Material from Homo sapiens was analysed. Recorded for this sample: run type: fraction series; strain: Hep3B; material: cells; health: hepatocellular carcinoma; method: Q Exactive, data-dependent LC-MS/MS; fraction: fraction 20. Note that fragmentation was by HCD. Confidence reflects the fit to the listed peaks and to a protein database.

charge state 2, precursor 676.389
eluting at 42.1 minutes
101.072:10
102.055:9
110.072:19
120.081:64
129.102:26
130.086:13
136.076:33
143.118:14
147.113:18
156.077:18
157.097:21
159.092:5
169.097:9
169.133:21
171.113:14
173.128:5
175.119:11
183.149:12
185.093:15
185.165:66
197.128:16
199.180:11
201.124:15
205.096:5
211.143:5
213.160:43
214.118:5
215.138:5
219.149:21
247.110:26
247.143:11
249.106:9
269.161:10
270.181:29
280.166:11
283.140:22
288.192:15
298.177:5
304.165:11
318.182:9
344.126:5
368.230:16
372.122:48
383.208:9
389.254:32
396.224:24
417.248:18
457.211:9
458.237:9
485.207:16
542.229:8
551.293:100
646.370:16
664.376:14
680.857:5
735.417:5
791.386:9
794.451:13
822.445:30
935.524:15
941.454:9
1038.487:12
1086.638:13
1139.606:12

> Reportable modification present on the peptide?
The answer is no.

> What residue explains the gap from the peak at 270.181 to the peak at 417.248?
A gap of 147.067 fits phenylalanine (F), residue mass 147.068.

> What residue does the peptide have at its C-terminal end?
That is histidine (H).

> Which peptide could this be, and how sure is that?
LVGFISAIPANIH (almost certain)

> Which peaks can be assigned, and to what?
{"y1": 156.077, "y2": 269.161, "y3": 383.208, "y5": 551.293, "y6": 664.376, "y7": 735.417, "y8": 822.445, "y9": 935.524, "b2": 213.160, "b3": 270.181, "b4": 417.248, "a2": 185.165, "a4": 389.254, "int(PAN)": 283.140, "int(VGF)": 304.165, "int(GFI)": 318.182, "int(IPAN)": 396.224, "imm H": 110.072, "imm F": 120.081}

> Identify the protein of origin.
Glycylpeptide N-tetradecanoyltransferase 1 (NMT1, P30419), residues 222 to 234.

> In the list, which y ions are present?
y1, y2, y3, y5, y6, y7, y8 and y9.

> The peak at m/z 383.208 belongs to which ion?
At m/z 383.208 the ion is y3, which denotes the last 3 residues (NIH), charge 1+.

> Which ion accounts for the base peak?
mz=551.293; ion=y5; description=the last 5 residues (PANIH), charge 1+